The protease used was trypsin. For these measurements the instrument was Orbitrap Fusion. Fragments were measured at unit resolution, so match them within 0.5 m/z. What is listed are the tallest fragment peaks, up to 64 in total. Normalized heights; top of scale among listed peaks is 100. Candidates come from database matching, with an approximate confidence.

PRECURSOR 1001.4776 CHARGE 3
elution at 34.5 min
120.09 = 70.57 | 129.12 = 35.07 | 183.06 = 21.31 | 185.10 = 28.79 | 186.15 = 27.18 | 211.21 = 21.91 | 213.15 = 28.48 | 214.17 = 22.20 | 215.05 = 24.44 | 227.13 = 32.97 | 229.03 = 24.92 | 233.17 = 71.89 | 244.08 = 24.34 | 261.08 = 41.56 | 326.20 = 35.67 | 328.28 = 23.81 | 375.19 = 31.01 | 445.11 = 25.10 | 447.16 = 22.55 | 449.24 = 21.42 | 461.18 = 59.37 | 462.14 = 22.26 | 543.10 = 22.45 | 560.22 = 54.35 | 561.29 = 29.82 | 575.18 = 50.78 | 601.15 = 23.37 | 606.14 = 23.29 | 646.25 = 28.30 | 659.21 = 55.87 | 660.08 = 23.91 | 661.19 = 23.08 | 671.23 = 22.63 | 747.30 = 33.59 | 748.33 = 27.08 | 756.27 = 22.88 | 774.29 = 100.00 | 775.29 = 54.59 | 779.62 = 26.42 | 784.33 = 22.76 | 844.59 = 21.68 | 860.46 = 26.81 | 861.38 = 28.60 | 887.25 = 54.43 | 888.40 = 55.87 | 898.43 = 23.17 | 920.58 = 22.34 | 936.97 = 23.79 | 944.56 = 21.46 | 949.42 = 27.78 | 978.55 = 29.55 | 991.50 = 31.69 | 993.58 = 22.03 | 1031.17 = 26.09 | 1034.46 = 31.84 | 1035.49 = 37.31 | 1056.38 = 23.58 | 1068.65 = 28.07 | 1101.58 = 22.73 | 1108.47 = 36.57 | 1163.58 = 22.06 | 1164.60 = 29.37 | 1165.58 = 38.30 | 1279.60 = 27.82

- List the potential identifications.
  IFNAEVLFREDC[+57.0215]TEDEFIDVVTANR
Confidence: 0.99

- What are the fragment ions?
  Imm-F 120.09
a(2) 233.17
b(2) 261.08
b(3) 375.19
y(4) 461.18
y(4) isotope 462.14
y(5) 560.22
b(5) 575.18
a(6) 646.25
y(6) 659.21
y(6) isotope 660.08
y(7)-H2O 756.27
y(7) 774.29
y(7) isotope 775.29
y(8) 887.25
b(15)(2+) 920.58
y(9) 1034.46
y(18)(2+) 1108.47
y(10) or b(19)-H2O(2+) 1163.58